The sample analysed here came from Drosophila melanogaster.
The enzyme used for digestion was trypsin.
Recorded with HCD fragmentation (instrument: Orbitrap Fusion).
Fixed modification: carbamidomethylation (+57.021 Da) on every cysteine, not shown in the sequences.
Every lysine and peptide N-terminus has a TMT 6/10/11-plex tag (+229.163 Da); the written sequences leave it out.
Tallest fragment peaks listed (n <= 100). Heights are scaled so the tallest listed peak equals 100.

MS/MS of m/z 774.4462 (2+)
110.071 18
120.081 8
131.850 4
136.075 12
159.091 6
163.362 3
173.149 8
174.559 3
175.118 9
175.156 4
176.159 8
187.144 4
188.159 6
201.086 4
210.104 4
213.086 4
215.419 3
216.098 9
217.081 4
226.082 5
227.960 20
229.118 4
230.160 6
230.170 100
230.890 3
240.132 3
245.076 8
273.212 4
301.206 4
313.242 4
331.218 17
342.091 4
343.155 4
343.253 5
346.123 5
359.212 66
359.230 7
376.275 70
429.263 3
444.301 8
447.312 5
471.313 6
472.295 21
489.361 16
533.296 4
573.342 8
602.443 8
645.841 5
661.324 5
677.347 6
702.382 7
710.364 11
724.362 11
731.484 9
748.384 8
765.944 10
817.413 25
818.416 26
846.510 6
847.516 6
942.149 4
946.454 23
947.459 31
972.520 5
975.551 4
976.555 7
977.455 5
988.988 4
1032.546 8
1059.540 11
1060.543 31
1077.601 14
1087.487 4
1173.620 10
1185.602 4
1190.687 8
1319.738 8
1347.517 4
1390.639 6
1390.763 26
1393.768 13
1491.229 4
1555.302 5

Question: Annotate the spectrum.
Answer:
- 376.275: y1 +K
- 489.361: y2 +I
- 602.443: y3 +L
- 731.484: y4 +E
- 846.510: y5 +D
- 975.551: y6 +E
- 359.212: b1 +E
- 472.295: b2 +I
- 573.342: b3 +T
- 702.382: b4 +E
- 817.413: b5 +D
- 946.454: b6 +E
- 1059.540: b7 +L
- 331.218: a1
- 444.301: a2
- 346.123: int(TED)
- 230.170: tag ion
- 818.416: b5 isotope
- 847.516: y5 isotope

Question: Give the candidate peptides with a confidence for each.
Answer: EITEDELIK
Match probability: 90%